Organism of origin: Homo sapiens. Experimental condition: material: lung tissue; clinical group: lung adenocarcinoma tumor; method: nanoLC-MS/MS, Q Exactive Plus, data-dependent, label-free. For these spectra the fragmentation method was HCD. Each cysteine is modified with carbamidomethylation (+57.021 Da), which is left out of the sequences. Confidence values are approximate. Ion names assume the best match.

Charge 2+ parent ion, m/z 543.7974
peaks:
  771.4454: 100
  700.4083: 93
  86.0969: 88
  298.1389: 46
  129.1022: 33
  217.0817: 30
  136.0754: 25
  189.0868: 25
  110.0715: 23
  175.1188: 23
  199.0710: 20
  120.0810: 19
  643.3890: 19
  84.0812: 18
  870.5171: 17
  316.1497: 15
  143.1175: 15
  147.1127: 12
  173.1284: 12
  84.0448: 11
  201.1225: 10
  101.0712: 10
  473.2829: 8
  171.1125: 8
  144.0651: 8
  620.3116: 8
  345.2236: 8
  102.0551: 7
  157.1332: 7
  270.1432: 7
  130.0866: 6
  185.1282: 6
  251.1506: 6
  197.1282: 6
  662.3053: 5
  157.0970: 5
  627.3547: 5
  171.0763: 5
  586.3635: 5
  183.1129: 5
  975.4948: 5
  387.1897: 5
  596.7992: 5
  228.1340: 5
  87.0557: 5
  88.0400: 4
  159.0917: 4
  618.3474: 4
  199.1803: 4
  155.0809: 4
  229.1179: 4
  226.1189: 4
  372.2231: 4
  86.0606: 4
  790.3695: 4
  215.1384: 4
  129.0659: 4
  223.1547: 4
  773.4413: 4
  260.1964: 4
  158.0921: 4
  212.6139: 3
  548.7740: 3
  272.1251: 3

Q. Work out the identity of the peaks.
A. 175.1188: y1 +R, 345.2236: y3 +GL, 473.2829: y4 +Q, 586.3635: y5 +L, 643.3890: y6 +G, 700.4083: y7 +G, 771.4454: y8 +A, 870.5171: y9 +V, 217.0817: b2 +DT, 316.1497: b3 +V, 387.1897: b4 +A, 158.0921: y1-NH3, 199.0710: b2-H2O, 298.1389: b3-H2O, 88.0400: a1, 189.0868: a2, 129.0659: internal AG, 143.1175: internal VA-CO, 171.1125: internal VA, 173.1284: internal TV-CO, 183.1129: internal TV-H2O, 201.1225: internal TV, 228.1340: internal VAG, 84.0448: Imm-Q-NH3, 86.0969: Imm-L/I, 101.0712: Imm-Q

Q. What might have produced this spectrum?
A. DTVAGGLQGLR, 99%

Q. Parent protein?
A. EMILIN-1 (EMILIN1, Q9Y6C2), residues 738 to 748.

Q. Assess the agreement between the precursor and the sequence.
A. Computed m/z 543.7987, giving -2.5 ppm error.